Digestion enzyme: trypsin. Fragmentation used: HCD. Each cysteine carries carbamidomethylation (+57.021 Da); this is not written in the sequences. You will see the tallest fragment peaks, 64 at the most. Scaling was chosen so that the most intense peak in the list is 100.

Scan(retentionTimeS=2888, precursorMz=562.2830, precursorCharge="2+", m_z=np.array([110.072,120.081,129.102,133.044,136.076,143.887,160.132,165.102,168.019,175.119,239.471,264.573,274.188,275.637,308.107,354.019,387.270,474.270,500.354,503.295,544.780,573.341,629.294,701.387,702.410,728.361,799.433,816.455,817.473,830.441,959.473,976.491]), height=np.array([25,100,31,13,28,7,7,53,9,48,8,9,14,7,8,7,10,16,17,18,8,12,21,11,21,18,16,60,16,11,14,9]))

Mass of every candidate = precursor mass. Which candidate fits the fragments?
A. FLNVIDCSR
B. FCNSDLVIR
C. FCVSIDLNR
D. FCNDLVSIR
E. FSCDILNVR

FCNSDLVIR, listed as B. Count of matched b and y ions: 3 for A, 7 for B, 4 for C, 5 for D and 3 for E.

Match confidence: 98%
Fragment matches: 120.081 imm F, 133.044 imm C(cam), 175.119 y1+, 308.107 b2+, 387.270 y3+, 500.354 y4+, 702.410 y6+, 799.433 y7-NH3+, 816.455 y7+, 959.473 y8-NH3+, 976.491 y8+